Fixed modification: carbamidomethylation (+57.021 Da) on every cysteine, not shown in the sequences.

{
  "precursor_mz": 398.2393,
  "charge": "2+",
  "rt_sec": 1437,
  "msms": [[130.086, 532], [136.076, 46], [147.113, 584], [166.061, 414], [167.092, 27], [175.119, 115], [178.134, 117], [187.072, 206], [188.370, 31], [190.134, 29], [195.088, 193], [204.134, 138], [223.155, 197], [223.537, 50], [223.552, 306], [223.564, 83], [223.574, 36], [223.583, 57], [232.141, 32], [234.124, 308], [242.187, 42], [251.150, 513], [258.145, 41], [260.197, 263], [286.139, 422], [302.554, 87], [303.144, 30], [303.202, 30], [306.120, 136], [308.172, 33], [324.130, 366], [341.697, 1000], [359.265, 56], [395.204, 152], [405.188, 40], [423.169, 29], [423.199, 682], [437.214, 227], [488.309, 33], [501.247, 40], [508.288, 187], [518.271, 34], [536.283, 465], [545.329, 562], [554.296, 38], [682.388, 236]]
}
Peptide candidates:
1) IHGEVLK, probability 99%
PTMs: none
Molecular formula: C36H62N10O10
Monoisotopic mass: 794.4650 Da
Precursor mass error: -1.2 ppm
Explained intensity: 76%
Backbone bonds with an ion: 6 of 6
Peaks accounted for:
* 147.113 = y1 +K
* 260.197 = y2 +L
* 359.265 = y3 +V
* 488.309 = y4 +E
* 545.329 = y5 +G
* 682.388 = y6 +H
* 341.697 = y6++
* 251.150 = b2 +IH
* 308.172 = b3 +G
* 437.214 = b4 +E
* 536.283 = b5 +V
* 130.086 = y1-NH3
* 242.187 = y2-H2O
* 518.271 = b5-H2O
* 223.155 = a2
* 508.288 = a5
* 167.092 = internal HG-CO
* 187.072 = internal GE
* 195.088 = internal HG
* 286.139 = internal GEV
* 306.120 = internal HGE-H2O
* 324.130 = internal HGE
* 423.199 = internal HGEV

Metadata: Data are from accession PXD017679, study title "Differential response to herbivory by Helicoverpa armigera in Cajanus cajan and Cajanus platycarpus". Species: Cajanus cajan. Sample details: material: leaf. Digestion of the proteins employed trypsin. The instrument used was Q Exactive HF.